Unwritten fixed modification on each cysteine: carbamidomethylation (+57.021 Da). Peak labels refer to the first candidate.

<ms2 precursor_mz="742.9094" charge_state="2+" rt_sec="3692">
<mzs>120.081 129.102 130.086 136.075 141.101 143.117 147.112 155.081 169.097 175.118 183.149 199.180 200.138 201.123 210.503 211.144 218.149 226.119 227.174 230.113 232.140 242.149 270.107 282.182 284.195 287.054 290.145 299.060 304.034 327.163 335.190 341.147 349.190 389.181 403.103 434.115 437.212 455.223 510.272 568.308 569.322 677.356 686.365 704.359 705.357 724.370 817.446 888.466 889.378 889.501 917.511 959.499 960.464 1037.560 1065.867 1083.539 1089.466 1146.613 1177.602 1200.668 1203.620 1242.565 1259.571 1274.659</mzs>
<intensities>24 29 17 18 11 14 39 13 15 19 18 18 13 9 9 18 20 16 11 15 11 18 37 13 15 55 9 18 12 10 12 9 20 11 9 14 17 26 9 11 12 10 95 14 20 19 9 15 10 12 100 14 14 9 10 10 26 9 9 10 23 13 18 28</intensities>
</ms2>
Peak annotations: 147.11 y1 | 218.15 y2 | 349.19 y3 | 917.51 y9 | 1146.61 y11 | 1274.66 y13 | 686.37 y14++ | 211.14 b2 | 282.18 b3 | 568.31 b6 | 1037.56 b11 | 129.10 y1-H2O | 130.09 y1-NH3 | 200.14 y2-H2O | 201.12 y2-NH3 | 677.36 y14-H2O++ | 705.36 b8-NH3 | 183.15 a2 | 226.12 PAG internal | 230.11 AGT internal | 327.16 TQP internal | 455.22 PAGTQ internal
Putative peptide: IPAGTQPGTTLVMAK (0.99)
Theoretical neutral mass: 1483.8069 Da
Explained intensity: 46%
Cleavages seen: 9 of 14
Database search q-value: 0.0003
Precursor neutral mass: 1483.804 Da

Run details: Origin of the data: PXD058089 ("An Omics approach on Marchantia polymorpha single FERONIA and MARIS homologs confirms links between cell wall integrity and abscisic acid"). This one is from Marchantia polymorpha. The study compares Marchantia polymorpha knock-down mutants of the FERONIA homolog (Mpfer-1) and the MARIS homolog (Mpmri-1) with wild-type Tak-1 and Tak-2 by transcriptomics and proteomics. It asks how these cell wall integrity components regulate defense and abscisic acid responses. Conditions of this sample: run type: fraction series; material: thallus with rhizoids; pooled conditions: Tak-1, Tak-2, Mpfer-1, Mpmri-1; extract: strong cation exchange fractionation; fraction: SCX fraction 6. Proteins were subjected to digestion with trypsin. Run on Q Exactive Plus, fragmented with HCD.